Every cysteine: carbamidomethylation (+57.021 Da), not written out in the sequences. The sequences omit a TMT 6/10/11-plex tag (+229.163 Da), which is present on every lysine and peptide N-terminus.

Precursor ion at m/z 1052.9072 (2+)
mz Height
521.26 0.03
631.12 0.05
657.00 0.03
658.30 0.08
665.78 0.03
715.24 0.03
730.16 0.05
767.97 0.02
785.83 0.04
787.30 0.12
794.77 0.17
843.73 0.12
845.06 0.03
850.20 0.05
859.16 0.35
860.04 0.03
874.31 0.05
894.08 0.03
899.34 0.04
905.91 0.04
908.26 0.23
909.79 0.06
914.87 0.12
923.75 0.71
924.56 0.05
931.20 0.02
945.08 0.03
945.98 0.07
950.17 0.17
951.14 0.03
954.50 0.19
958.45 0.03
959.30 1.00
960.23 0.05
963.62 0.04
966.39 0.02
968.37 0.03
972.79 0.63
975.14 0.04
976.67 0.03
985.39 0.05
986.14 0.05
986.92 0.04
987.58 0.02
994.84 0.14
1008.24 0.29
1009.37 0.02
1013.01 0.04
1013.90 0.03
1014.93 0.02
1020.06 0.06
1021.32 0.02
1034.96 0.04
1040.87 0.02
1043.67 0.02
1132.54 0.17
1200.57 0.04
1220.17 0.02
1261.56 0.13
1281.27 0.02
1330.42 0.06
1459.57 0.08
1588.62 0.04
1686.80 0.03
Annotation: 521.26 b2 | 658.30 b3 | 787.30 b4 | 1132.54 b7 | 1261.56 b8 | 1686.80 b11 | 843.73 b11^2 | 908.26 b12^2 | 972.79 b13^2 | 1008.24 b14^2 | 985.39 b6-H2O | 1330.42 b9-H3PO4 | 665.78 b9-H3PO4^2 | 1459.57 b10-H3PO4 | 1588.62 b11-H3PO4 | 794.77 b11-H3PO4^2 | 859.16 b12-H3PO4^2 | 923.75 b13-H3PO4^2 | 959.30 b14-H3PO4^2
Interpretation: QYHESEEES(ph)EEEEAA (very high, 99%)
Theoretical neutral mass: 2103.7997 Da
Precursor error: +0.1 ppm
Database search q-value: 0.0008
Protein: Probable RNA-binding protein EIF1AD (EIF1AD, Q8N9N8)
Protein positions: 151-165
Protein's organism: Homo sapiens
Order taken from the database: Q1-Y2, S5-E7, S9-E11

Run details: The specimen is from Homo sapiens. Digestion was done with trypsin. The measurements used Orbitrap Fusion Lumos as the mass spectrometer and CID for fragmentation. Fragment tolerance: 0.5 m/z.